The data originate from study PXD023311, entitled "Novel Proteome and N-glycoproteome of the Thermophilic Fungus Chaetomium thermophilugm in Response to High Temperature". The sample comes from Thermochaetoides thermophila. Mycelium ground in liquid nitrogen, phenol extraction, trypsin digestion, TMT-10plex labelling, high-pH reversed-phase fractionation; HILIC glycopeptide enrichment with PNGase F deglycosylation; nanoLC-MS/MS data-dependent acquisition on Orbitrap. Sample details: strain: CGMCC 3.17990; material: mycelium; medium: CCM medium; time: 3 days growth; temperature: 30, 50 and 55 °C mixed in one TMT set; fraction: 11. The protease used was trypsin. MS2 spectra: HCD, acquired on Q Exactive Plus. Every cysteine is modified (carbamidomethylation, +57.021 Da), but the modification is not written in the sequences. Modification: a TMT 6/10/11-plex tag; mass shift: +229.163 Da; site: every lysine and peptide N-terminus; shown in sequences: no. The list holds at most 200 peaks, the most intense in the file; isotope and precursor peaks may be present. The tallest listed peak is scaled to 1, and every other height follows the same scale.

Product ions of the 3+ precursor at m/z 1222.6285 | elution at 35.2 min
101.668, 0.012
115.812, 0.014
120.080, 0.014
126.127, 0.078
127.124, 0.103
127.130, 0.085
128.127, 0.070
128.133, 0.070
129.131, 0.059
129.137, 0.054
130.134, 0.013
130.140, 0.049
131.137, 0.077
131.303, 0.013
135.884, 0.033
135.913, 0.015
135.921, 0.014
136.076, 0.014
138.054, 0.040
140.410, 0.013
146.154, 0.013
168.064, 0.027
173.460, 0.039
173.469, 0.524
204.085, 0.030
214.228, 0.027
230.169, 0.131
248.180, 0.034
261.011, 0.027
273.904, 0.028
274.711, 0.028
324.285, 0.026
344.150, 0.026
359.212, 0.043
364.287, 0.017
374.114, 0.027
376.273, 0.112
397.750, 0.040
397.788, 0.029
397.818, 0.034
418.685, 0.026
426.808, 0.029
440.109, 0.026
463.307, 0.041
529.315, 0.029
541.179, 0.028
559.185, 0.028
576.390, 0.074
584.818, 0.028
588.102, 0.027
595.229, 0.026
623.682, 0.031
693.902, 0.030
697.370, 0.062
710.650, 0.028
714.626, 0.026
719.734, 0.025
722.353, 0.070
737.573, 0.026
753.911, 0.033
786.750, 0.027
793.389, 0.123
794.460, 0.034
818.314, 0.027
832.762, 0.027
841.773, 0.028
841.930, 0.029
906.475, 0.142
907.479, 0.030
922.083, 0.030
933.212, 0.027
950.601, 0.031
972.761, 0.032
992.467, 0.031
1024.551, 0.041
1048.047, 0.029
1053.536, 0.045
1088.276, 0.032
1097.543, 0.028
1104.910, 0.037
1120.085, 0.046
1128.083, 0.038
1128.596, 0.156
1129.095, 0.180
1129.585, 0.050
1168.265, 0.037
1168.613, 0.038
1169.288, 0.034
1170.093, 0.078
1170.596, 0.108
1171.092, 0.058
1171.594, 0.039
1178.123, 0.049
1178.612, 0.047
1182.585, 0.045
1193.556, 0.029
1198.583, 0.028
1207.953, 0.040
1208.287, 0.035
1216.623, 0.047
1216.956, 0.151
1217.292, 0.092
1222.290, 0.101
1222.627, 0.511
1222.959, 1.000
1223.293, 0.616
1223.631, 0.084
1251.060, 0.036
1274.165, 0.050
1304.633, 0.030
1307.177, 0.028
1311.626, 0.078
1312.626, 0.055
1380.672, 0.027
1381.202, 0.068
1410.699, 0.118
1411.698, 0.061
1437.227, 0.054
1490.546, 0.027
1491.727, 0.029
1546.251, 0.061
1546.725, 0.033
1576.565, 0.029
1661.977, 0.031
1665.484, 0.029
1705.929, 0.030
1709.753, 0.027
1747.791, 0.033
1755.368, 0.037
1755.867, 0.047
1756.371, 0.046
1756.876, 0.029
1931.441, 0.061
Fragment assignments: y1 +K = 376.273 | y2 +S = 463.307 | y3 +L = 576.390 | y4 +W(+31.99) = 794.460 | y6 +TE = 1024.551 | y15++ = 1128.596 | y16++ +V = 1178.123 | y18++ +EE = 1307.177 | b1 +E = 359.212 | b4 +SFE = 722.353 | b5 +A = 793.389 | b6 +L = 906.475 | b7 +F = 1053.536 | b8 +E = 1182.585 | b9 +E = 1311.626 | b10 +V = 1410.699 | y15-NH3++ = 1120.085 | prec-H2O+++ = 1216.623 | prec-NH3+++ = 1216.956 | prec+++ = 1222.627 | F immonium = 120.080 | whole tag = 230.169 | tag reporter = 126.127 | tag reporter = 127.124 | tag reporter = 127.130 | tag reporter = 128.127 | tag reporter = 128.133 | tag reporter = 129.131 | tag reporter = 129.137 | tag reporter = 130.134 | tag reporter = 130.140 | tag reporter = 131.137 | b6 M+1 = 907.479 | y15++ M+1 = 1129.095 | prec-NH3+++ M+1 = 1217.292 | prec+++ M+1 = 1222.959 | prec+++ M+2 = 1223.293 | prec+++ M+3 = 1223.631 | b9 M+1 = 1312.626 | b10 M+1 = 1411.698
Putative IDs:
1) ESFEALFEEVPAAFTEEEKTEW(+31.99)LSK	0.90
Matched intensity: 57%
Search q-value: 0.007
Organism: Chaetomium thermophilum
Residues the ladder does not order: S2-E4, P11-K19, T20-E21